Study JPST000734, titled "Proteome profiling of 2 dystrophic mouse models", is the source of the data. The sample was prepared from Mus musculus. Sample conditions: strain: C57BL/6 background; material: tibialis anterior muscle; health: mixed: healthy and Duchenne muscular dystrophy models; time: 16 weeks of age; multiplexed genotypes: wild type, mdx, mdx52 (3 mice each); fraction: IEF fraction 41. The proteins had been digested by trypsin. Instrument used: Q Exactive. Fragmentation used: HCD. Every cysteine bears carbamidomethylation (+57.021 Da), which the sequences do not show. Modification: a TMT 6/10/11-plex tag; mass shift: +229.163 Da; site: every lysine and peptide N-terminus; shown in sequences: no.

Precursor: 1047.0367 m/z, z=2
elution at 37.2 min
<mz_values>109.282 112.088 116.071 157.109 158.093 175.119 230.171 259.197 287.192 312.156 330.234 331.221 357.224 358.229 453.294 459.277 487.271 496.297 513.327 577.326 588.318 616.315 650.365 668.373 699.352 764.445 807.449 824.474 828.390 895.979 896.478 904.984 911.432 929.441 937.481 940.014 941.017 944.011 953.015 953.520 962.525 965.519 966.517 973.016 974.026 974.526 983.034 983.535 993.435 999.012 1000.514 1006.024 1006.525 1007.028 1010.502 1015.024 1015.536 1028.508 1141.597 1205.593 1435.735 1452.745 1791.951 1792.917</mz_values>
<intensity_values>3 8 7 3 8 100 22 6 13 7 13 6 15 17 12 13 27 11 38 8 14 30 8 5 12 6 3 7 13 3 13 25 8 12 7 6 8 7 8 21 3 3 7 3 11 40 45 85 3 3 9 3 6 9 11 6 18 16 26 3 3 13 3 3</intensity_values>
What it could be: {"GAEEM(+15.99)ETVIPVDVM(+15.99)RR": 0.99}
Chemical formula: C84[13C]4H150N23[15N]O30S2; Theoretical neutral mass: 2092.0496 Da; Precursor error: +4.4 ppm; Intensity explained: 49%; Backbone bonds with an ion: 9 of 15; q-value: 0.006; Neutral mass: 2092.059 Da; Residues whose order the peaks leave open: M5-T7, V8-I9, P10-D12, V13-M14
Explained peaks: 175.119 -> y1, 331.221 -> y2, 577.326 -> y4, 287.192 -> b1, 358.229 -> b2, 487.271 -> b3, 616.315 -> b4, 993.435 -> b7, 1205.593 -> b9, 157.109 -> y1-H2O, 158.093 -> y1-NH3, 513.327 -> y4-CH4SO, 824.474 -> y7-CH4SO, 699.352 -> b5-CH4SO, 828.390 -> b6-CH4SO, 929.441 -> b7-CH4SO, 1028.508 -> b8-CH4SO, 1141.597 -> b9-CH4SO, 1452.745 -> b12-CH4SO, 259.197 -> a1, 330.234 -> a2, 459.277 -> a3, 588.318 -> a4, 312.156 -> internal PVD, 112.088 -> immonium R-NH3, 230.171 -> intact tag